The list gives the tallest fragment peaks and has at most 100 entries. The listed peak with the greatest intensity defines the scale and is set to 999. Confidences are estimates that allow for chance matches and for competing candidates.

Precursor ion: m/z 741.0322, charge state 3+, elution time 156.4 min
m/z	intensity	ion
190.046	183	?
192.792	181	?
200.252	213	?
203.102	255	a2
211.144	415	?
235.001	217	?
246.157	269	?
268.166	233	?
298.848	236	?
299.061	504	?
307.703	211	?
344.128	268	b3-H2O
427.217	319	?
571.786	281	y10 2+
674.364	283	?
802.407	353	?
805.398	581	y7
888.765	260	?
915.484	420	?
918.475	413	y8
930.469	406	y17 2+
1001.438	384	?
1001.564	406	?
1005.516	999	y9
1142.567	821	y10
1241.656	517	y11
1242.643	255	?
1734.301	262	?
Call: ETMGSVDFIVHSIGMSQNIR
Conf.: 90%
Molecular formula: C94H153N27O31S2 | Matched intensity: 45% | Protein: Enoyl-[acyl-carrier-protein] reductase [NADH] (fabI, Q8KFH6) | Location: 87-106 | Species: Chlorobaculum tepidum | Order taken from the database: E1-M3, G4-I9, G14-R20

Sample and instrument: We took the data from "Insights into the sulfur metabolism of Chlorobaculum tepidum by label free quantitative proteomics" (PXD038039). The sample was sourced from Chlorobaculum tepidum TLS. Sample details: material: whole cell lysate; time: 40 hours post incubation. The proteins had been digested by trypsin. For these spectra the fragmentation method was HCD.